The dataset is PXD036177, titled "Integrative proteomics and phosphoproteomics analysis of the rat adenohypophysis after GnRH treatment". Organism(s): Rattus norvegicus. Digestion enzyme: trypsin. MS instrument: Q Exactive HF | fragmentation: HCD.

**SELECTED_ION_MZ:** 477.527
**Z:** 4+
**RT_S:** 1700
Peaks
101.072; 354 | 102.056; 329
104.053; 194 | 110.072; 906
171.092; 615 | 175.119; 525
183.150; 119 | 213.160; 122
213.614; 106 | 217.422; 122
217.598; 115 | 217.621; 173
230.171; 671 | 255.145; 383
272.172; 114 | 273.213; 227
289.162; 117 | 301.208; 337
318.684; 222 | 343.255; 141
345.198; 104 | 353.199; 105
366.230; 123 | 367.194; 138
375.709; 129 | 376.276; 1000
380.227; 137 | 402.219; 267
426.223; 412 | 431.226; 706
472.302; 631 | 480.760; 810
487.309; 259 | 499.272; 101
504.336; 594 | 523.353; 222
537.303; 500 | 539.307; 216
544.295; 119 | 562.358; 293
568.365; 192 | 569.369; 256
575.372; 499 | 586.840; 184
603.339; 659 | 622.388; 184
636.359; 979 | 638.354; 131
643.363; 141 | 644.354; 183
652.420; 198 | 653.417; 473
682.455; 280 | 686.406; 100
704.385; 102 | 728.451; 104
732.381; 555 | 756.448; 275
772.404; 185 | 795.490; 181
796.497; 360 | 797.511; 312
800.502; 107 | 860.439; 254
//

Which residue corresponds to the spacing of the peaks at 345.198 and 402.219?
Taking the difference yields 57.021, in agreement with glycine (G), residue mass 57.021.

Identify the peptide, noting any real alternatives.
[+229.1629]-DGPPHQVLVVPLHNR, very high, 99%

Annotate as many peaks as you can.
175.119 is y(1) | 289.162 is y(2) | 426.223 is y(3) | 213.614 is y(3)^2 | 539.307 is y(4) | 636.359 is y(5) | 318.684 is y(5)^2 | 345.198 is b(1) | 402.219 is b(2) | 499.272 is b(3) | 367.194 is b(5)^2 | 431.226 is b(6)^2 | 480.760 is b(7)^2 | 537.303 is b(8)^2 | 586.840 is b(9)^2 | 101.072 is immonium Q | 110.072 is immonium H | 230.171 is intact tag

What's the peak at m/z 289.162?
Peak m/z 289.162 -> y(2): the last 2 residues (NR), charge 1+.

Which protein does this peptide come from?
Pre-rRNA-processing protein TSR1 homolog (Tsr1, D3ZEM8), residues 87 to 101 (not unique: other genes encoding it, 1).